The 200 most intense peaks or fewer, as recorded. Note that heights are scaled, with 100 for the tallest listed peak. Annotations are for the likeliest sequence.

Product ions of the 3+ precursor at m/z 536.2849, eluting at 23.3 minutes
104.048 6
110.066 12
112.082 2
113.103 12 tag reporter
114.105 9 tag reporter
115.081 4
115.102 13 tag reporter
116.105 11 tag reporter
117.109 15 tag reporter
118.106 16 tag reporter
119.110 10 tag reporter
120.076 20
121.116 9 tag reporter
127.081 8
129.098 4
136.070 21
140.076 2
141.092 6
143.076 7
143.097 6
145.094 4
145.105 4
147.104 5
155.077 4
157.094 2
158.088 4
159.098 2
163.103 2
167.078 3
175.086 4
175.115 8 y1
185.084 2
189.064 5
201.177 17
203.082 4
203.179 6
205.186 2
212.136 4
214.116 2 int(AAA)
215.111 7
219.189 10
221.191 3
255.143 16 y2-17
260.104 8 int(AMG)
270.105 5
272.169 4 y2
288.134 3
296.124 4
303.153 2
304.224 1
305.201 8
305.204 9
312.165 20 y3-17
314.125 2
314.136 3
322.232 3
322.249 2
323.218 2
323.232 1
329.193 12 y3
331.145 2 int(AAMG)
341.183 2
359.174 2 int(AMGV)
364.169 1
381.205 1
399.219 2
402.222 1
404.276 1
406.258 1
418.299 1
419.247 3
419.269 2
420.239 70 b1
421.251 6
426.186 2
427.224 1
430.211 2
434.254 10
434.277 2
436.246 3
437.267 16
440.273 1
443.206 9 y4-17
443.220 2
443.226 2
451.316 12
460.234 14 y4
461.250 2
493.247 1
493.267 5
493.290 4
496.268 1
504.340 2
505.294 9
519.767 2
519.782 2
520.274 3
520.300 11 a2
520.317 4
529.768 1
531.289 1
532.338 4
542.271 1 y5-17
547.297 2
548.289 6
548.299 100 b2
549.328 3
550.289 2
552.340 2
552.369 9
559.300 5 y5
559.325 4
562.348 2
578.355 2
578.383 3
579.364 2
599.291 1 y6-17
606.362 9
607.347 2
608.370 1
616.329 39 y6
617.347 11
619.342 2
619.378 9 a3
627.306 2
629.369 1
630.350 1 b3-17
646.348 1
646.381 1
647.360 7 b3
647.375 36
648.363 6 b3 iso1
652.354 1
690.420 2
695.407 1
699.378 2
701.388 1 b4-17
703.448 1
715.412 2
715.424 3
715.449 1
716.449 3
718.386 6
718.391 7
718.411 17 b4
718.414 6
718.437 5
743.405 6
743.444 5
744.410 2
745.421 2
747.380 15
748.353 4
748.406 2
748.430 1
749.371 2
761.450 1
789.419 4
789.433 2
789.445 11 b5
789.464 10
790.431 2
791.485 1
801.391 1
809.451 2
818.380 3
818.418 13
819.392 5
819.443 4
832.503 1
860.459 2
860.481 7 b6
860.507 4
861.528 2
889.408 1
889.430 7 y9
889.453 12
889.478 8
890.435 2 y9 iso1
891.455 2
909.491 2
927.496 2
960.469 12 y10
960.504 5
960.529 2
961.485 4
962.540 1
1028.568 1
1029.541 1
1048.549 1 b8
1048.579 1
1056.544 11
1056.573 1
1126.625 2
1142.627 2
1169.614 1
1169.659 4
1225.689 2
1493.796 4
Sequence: [iTRAQ8plex]-DQVAAAMGVMGPR (prob. 0.99)
Molecular formula: C60[13C]7H115N20[15N]O20S2; Bond coverage: 12 of 12; Observed mass: 1605.833 Da; Residues whose order the peaks leave open: none

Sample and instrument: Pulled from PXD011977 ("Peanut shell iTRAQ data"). The biological source of the sample is Arachis hypogaea. Conditions of this sample: run type: fraction series; material: shell; extract: high-pH reversed-phase peptide fraction; itraq channels: mixed treatment conditions. The digest was prepared with trypsin. Instrument of acquisition: TripleTOF 5600.